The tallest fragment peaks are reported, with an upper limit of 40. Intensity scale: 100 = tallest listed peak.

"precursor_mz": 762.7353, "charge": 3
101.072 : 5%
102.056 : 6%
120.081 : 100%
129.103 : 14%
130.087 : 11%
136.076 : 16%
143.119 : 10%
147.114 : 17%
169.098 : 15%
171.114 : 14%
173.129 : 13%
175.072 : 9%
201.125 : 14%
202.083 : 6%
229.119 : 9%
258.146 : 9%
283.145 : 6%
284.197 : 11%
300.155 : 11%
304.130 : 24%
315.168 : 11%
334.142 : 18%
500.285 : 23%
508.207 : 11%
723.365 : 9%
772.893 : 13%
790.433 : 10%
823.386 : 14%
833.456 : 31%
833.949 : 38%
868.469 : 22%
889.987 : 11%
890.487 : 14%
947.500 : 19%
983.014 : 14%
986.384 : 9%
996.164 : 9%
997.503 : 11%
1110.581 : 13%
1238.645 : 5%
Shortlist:
#1 SSFADISNLLQIEPRN[Deamidated]GPAQK, probability 0.95
Modifications: deamidation on N16
Elemental formula: C99H160N28O34
Calculated monoisotopic mass: 2285.1652 Da
Error: +8.3 ppm
Matched intensity: 75%
Backbone bonds with an ion: 11 of 20
Source protein: Mitochondrial import receptor subunit TOM34 (TOMM34, Q15785)
Residues: 279-299
Species: Homo sapiens
Observed mass: 2285.184 Da
Peaks accounted for:
101.072 : 5% = imm Q
102.056 : 6% = imm E
120.081 : 100% = imm F
129.103 : 14% = y1-H2O
130.087 : 11% = y1-NH3
136.076 : 16% = ?
143.119 : 10% = ?
147.114 : 17% = y1
169.098 : 15% = int PA
171.114 : 14% = ?
173.129 : 13% = int IS-CO
175.072 : 9% = b2
201.125 : 14% = int IS
202.083 : 6% = int SN
229.119 : 9% = int DI
258.146 : 9% = y2-NH3
283.145 : 6% = ?
284.197 : 11% = ?
300.155 : 11% = int ADI
304.130 : 24% = b3-H2O
315.168 : 11% = int ISN
334.142 : 18% = int FAD
500.285 : 23% = y5
508.207 : 11% = b5
723.365 : 9% = ?
772.893 : 13% = ?
790.433 : 10% = ?
823.386 : 14% = ?
833.456 : 31% = y15²⁺
833.949 : 38% = ?
868.469 : 22% = y8
889.987 : 11% = y16²⁺
890.487 : 14% = y16²⁺ isotope
947.500 : 19% = y17²⁺
983.014 : 14% = y18²⁺
986.384 : 9% = ?
996.164 : 9% = ?
997.503 : 11% = y9
1110.581 : 13% = y10
1238.645 : 5% = y11

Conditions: Taxonomy: Homo sapiens. The enzyme used for digestion was trypsin. Peptides were fragmented with HCD.